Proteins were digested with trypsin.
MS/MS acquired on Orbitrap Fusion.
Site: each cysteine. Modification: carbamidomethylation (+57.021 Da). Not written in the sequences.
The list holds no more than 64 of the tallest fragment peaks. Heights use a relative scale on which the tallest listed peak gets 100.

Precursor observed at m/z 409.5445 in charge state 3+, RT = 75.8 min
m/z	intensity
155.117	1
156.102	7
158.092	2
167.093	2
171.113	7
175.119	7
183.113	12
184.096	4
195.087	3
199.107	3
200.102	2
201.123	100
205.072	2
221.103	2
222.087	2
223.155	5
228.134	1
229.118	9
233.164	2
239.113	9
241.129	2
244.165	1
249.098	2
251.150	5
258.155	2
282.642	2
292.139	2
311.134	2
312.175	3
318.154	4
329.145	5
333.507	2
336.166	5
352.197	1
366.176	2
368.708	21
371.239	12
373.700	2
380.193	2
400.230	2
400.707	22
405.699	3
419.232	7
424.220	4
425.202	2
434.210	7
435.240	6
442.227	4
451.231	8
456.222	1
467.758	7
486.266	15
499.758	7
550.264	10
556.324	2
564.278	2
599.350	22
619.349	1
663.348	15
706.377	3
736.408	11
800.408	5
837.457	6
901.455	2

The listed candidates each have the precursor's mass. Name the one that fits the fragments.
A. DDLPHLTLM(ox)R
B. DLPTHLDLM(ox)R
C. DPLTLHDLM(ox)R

Final answer: B, DLPTHLDLM(ox)R. b and y ion matches: 2 for A, 12 for B and 7 for C.

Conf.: 0.99
Fragment annotation:
158.092	y(1)-NH3
171.113	internal-PT-CO
175.119	y(1)
199.107	internal-PT
201.123	a(2)
221.103	internal-TH-H2O
223.155	internal-HL-CO
229.118	b(2)
239.113	internal-TH
251.150	internal-HL
258.155	y(2)-CH4SO
282.642	b(5)++
318.154	internal-PTH-H2O
333.507	y(8)+++
336.166	internal-PTH
352.197	internal-THL
366.176	internal-HLD
368.708	y(6)-CH4SO++
371.239	y(3)-CH4SO
400.707	y(6)++
419.232	y(7)-CH4SO++
435.240	y(3)
442.227	y(7)-H2O++
451.231	y(7)++
467.758	y(8)-CH4SO++
486.266	y(4)-CH4SO
499.758	y(8)++
550.264	y(4)
564.278	b(5)
599.350	y(5)-CH4SO
663.348	y(5)
736.408	y(6)-CH4SO
800.408	y(6)
837.457	y(7)-CH4SO
901.455	y(7)